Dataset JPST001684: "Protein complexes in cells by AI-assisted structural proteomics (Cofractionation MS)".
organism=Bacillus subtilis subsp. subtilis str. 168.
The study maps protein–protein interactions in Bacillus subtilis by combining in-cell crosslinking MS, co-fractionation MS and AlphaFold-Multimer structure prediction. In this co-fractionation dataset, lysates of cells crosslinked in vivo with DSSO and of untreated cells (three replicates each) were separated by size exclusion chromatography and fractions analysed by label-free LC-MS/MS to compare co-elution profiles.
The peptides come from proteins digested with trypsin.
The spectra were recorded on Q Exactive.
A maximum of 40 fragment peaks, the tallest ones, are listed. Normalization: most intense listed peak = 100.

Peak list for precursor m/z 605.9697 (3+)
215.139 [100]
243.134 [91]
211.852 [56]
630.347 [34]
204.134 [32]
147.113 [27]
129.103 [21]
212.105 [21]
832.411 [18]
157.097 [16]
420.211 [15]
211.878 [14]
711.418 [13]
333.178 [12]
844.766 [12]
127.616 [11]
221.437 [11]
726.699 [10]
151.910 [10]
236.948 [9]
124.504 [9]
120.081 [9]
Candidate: LEITSTPNQDSPLSEGK, probability 0.90
Theoretical neutral mass: 1814.8898 Da | Mass error: -1.4 ppm | Cleavages seen: 7 of 16 | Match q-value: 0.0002 | Protein match: Superoxide dismutase [Mn] (sodA, P54375) | Protein positions: 141-157
Interpreted peaks:
- 129.103: y_1-H2O
- 147.113: y_1
- 204.134: y_2
- 212.105: internal-PN
- 215.139: a_2
- 243.134: b_2
- 333.178: y_3
- 420.211: y_4
- 630.347: y_6
- 832.411: y_8